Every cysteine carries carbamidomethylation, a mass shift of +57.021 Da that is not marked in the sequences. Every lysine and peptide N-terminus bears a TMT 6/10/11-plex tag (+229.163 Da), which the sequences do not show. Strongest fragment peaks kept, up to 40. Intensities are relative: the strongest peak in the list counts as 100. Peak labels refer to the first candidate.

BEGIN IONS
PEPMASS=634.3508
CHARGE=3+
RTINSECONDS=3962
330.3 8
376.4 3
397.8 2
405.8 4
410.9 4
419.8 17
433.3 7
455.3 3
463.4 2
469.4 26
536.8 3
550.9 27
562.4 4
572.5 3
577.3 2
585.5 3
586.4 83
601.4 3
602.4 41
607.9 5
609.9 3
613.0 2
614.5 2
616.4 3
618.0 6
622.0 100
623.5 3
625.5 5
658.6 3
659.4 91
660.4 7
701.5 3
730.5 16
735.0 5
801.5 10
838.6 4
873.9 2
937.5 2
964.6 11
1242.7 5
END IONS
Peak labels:
- y4++, 330.3
- y1+, 376.4
- b5++, 419.8
- y2+, 433.3
- b6++, 469.4
- b7++, 550.9
- y3+, 562.4
- a3+, 572.5
- b8++, 586.4
- b9-H2O++, 613.0
- b9++, 622.0
- y4+, 659.4
- y4+ M+1, 660.4
- b4+, 701.5
- y5+, 730.5
- b11++, 735.0
- y6+, 801.5
- b5+, 838.6
- b6+, 937.5
- y7+, 964.6
- b9+, 1242.7
Sequences that fit:
#1 LCPTHVYAAPEGK (prob. 0.99)
Formula: C80[13C]8H139N19[15N]2O23S | Calculated monoisotopic mass: 1900.0282 Da | Mass error: +1.2 ppm | Intensity explained: 81% | Protein: Nuclear receptor subfamily 1 group D member 1 (NR1D1, P20393) | Protein positions: 388-400 | Taxon: Homo sapiens | Observed mass: 1900.031 Da | Order taken from the database: L1-T4

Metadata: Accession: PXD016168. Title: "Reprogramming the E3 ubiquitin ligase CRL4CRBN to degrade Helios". Sample organism: Homo sapiens. Conditions of this sample: run type: fraction series; strain: Jurkat; material: cells; health: T-cell acute lymphoblastic leukemia cell line; time: 4 hours; tmt channels: vehicle (DMSO) x3, ALV1 1 µM, ALV2 1 µM; fraction: 19. Proteolysis was carried out with trypsin. Note that the data were acquired on Orbitrap Fusion Lumos with CID fragmentation. Fragment m/z values are accurate only to about 0.5.